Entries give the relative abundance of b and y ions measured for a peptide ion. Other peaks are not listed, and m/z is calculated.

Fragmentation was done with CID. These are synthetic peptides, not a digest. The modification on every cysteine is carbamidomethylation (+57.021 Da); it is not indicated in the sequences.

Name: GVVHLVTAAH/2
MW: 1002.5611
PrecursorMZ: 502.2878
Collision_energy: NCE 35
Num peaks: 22
156.077 290 y1
157.097 30 b2
227.114 90 y2
253.658 20 b5++
256.166 50 b3
298.151 80 y3
303.192 20 b6++
353.716 30 b7++
374.709 999 y7++
389.235 130 b8++
393.224 340 b4
399.199 200 y4
424.753 719 b9++
473.777 220 y9++
506.309 20 b5
605.377 230 b6
611.351 559 y6
706.425 90 b7
748.410 350 y7
777.462 100 b8
847.478 100 y8
848.499 559 b9

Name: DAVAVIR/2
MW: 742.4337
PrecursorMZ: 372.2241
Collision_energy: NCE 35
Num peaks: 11
175.119 20 y1
187.071 250 b2
279.192 130 y5++
286.140 470 b3
288.203 100 y2
357.177 130 b4
387.271 210 y3
456.245 80 b5
458.309 999 y4
557.377 410 y5
569.329 30 b6

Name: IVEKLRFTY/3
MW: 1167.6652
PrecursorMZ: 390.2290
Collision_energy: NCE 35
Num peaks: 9
182.081 50 y1
213.160 160 b2
370.245 30 b6++
414.242 40 y6++
470.297 430 b4
478.764 999 y7++
494.303 90 b8++
528.298 979 y8++
699.382 20 y5

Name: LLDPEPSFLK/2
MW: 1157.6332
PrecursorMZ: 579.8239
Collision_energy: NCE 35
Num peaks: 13
227.175 250 b2
342.202 470 b3
409.226 70 y7++
466.740 410 y8++
523.282 10 y9++
568.298 40 b5
591.350 60 y5
720.393 10 y6
817.445 929 y7
899.451 20 b8
932.472 999 y8
1012.535 30 b9
1045.556 20 y9

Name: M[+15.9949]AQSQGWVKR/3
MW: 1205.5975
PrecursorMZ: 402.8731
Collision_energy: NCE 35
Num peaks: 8
175.119 77 y1
219.080 154 b2
323.195 154 y5++
347.138 154 b3
387.224 154 y6++
430.741 999 y7++
494.770 845 y8++
530.288 384 y9++

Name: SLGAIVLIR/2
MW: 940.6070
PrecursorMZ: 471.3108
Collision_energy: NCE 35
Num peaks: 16
175.119 40 y1
201.123 230 b2
258.145 80 b3
288.203 180 y2
329.182 240 b4
371.253 20 y7++
401.287 210 y3
427.795 20 y8++
442.266 370 b5
500.355 599 y4
541.334 120 b6
613.440 420 y5
654.419 140 b7
684.477 50 y6
741.498 999 y7
767.503 60 b8

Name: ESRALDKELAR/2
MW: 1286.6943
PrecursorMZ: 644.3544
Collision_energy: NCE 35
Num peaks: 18
359.240 130 y3
373.183 40 b3
444.220 50 b4
458.267 10 y8++
488.283 30 y4
521.780 10 b9++
536.317 40 y9++
557.304 60 b5
579.833 689 y10++
616.378 999 y5
672.331 789 b6
731.405 50 y6
800.426 40 b7
844.489 30 y7
915.526 100 y8
929.469 70 b8
1042.553 10 b9
1113.590 80 b10

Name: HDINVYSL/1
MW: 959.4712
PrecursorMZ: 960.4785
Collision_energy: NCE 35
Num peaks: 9
366.177 80 b3
382.197 20 y3
480.220 130 b4
481.266 20 y4
579.289 749 b5
595.309 10 y5
708.393 50 y6
742.352 999 b6
829.384 480 b7

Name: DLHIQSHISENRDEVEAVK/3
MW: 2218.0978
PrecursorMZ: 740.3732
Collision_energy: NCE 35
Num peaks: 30
317.218 43 y3
347.680 101 b6++
366.177 261 b3
446.261 14 y4
479.261 101 b4
530.275 203 y9++
545.329 43 y5
594.796 43 y10++
607.320 58 b5
638.312 101 y11++
674.372 43 y6
694.352 101 b6
715.860 43 b12++
763.384 87 y13++
773.374 72 b13++
789.399 29 y7
806.900 347 y14++
831.411 29 b7
837.895 72 b14++
870.929 738 y15++
887.429 58 b15++
927.471 999 y16++
944.495 58 b8
945.500 29 y8
951.951 232 b16++
987.469 376 b17++
996.001 130 y17++
1031.527 14 b9
1037.003 261 b18++
1160.569 43 b10

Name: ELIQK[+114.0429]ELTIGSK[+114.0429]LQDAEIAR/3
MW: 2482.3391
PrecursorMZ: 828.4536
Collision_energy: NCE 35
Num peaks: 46
243.134 30 b2
246.156 40 y2
337.677 50 y6++
356.218 60 b3
359.240 130 y3
401.706 10 y7++
428.232 10 b6++
458.248 10 y8++
484.277 90 b4
484.774 80 b7++
488.283 120 y4
559.320 330 y5
579.317 180 y9++
622.833 160 y10++
651.344 999 y11++
663.867 40 b11++
674.347 470 y6
707.886 470 y12++
726.414 90 b5
758.410 370 y13++
784.936 589 b12++
802.405 729 y7
814.952 110 y14++
841.478 30 b13++
855.457 50 b6
879.473 280 y15++
905.507 80 b14++
915.489 500 y8
963.021 130 b15++
968.541 120 b7
998.539 50 b16++
1000.542 340 y16++
1063.060 70 b17++
1064.572 200 y17++
1069.589 100 b8
1119.602 70 b18++
1121.114 130 y18++
1155.121 60 b19++
1157.627 60 y9
1177.656 10 y19++
1182.673 200 b9
1239.694 40 b10
1244.659 50 y10
1301.681 150 y11
1326.726 30 b11
1414.765 20 y12

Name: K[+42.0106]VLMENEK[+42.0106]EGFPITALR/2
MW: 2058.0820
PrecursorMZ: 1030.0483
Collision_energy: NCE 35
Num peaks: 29
359.240 20 y3
383.265 50 b3
460.288 100 y4
514.306 20 b4
573.372 20 y5
643.348 30 b5
651.856 20 y11++
670.425 999 y6
757.391 10 b6
817.493 100 y7
874.515 300 y8
886.434 70 b7
895.461 80 y15++
942.992 10 b16++
1003.557 180 y9
1056.539 60 b8
1173.663 100 y10
1185.582 120 b9
1242.604 60 b10
1302.705 50 y11
1389.672 519 b11
1416.748 150 y12
1545.791 100 y13
1599.809 90 b13
1676.831 80 y14
1700.856 20 b14
1771.894 20 b15
1789.915 60 y15
1884.978 40 b16